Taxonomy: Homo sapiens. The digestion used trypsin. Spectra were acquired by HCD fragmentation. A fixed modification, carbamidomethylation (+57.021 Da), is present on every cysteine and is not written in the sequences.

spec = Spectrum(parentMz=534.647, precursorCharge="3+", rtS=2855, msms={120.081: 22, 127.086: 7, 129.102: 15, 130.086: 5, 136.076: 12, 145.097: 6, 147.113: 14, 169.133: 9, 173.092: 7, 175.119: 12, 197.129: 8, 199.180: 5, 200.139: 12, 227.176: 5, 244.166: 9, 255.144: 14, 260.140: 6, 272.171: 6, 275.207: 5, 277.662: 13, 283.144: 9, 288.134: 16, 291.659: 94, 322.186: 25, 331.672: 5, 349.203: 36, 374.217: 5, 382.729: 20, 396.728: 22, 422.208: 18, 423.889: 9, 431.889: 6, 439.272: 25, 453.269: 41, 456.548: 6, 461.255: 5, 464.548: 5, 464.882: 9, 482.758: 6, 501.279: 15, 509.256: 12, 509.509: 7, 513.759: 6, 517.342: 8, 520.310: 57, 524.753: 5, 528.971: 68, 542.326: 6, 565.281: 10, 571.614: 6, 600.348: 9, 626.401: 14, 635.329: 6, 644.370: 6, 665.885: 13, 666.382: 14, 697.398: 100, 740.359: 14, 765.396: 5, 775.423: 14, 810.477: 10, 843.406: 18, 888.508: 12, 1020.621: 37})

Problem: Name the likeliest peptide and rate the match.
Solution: (carb)-RRPEPIIPVTQPR, 0.99

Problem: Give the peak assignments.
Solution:
internal PV-28 169.133
y1 175.119
internal PV 197.129
internal II-28 199.180
internal II 227.176
y2-17 255.144
y2 272.171
b4-17^2+ 283.144
b4^2+ 291.659
b5-17^2+ 331.672
y6^2+ 349.203
b6^2+ 396.728
b3 453.269
y4 501.279
prec-17^3+ 528.971
b9-18^2+ 542.326
b4-17 565.281
y5 600.348
b11^2+ 665.885
b11^2+ 13C 666.382
y6 697.398
b6-17 775.423
y7 810.477
b7-17 888.508
y9 1020.621

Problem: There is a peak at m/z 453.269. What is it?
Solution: You are looking at b3 at m/z 453.269, which corresponds to the first 3 residues (RRP), charge 1+.

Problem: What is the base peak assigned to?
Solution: The peak at m/z 697.398 is y6: the last 6 residues (PVTQPR), charge 1+.

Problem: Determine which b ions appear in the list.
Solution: b3, b4, b6 and b11.

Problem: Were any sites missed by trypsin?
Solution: Yes; the enzyme missed 1, after R1.